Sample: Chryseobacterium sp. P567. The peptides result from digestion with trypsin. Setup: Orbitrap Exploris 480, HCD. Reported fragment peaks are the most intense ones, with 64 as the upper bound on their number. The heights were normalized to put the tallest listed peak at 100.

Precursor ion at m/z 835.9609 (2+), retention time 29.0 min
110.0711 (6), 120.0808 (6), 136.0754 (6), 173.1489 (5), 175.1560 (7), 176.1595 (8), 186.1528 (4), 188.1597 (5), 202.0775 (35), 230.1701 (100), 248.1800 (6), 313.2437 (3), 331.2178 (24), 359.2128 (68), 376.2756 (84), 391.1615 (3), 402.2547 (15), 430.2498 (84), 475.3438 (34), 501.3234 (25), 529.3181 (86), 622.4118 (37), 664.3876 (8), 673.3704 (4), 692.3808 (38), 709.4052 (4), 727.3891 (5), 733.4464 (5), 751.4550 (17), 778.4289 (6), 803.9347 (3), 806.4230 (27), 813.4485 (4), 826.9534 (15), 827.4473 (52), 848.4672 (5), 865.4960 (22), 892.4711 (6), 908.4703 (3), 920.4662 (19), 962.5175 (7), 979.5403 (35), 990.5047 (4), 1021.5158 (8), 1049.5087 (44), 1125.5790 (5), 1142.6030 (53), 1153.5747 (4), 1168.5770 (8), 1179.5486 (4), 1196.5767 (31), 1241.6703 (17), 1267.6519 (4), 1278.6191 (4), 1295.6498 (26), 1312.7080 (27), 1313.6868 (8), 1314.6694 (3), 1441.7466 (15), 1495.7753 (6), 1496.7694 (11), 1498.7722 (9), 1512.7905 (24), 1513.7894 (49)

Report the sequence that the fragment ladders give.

The precursor at m/z 835.9609, charge 2+, has a neutral mass of 1669.907 Da.

y series, read from the C-terminus, beginning at water plus a proton (19.018):
y1 376.2756: +357.2578 = K(+229.16)
y2 475.3438: +99.0682 = V
y3 622.4118: +147.0680 = F
y4 751.4550: +129.0432 = E
y5 865.4960: +114.0410 = N
y6 979.5403: +114.0443 = N
y7 1142.6030: +163.0627 = Y
y8 1241.6703: +99.0673 = V
y9 1312.7080: +71.0377 = A
From the final y ion to the full peptide (MH+): 358.21 = E with the terminal +229.16

Here is the b series, read from the N-terminus and starting from a proton (1.007):
b1 359.2128: +358.2055 = E with the terminal +229.16
b2 430.2498: +71.0370 = A
b3 529.3181: +99.0683 = V
b4 692.3808: +163.0627 = Y
b5 806.4230: +114.0422 = N
b6 920.4662: +114.0432 = N
b7 1049.5087: +129.0425 = E
b8 1196.5767: +147.0680 = F
b9 1295.6498: +99.0731 = V
MH+ less water exceeds the last b ion by 357.25, corresponding to K(+229.16)

matched_peptide = [TMT6plex]-EAVYNNEFVK[TMT6plex]; calculated_mass = 1669.908 Da.

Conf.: very strong, 99%
Assignments: 376.28 (y1), 475.34 (y2), 622.41 (y3), 751.46 (y4), 865.50 (y5), 979.54 (y6), 1142.60 (y7), 1241.67 (y8), 1312.71 (y9), 359.21 (b1), 430.25 (b2), 529.32 (b3), 692.38 (b4), 806.42 (b5), 920.47 (b6), 1049.51 (b7), 1196.58 (b8), 1295.65 (b9), 733.45 (y4-H2O), 848.47 (y5-NH3), 962.52 (y6-NH3), 1125.58 (y7-NH3), 1179.55 (b8-NH3), 1278.62 (b9-NH3), 331.22 (a1), 402.25 (a2), 501.32 (a3), 664.39 (a4), 778.43 (a5), 892.47 (a6), 1021.52 (a7), 1168.58 (a8), 1267.65 (a9), 826.95 (precursor-H2O 2+), 827.45 (precursor-NH3 2+), 391.16 (int(NEF)), 120.08 (F immonium), 136.08 (Y immonium), 230.17 (whole tag)